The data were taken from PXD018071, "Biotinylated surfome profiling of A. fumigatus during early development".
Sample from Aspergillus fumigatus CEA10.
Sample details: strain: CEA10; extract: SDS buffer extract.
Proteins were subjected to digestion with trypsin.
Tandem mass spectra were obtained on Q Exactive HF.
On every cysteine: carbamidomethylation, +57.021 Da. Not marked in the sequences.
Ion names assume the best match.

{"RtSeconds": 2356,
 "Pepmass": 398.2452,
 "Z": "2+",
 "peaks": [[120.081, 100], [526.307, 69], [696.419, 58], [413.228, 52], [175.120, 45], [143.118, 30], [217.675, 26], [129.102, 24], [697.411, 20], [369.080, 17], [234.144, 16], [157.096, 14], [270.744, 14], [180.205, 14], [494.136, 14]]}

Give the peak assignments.
175.120	y1
413.228	y3
526.307	y4
696.419	y6
157.096	b2
129.102	a2

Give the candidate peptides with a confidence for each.
1) VGIITHR 0.99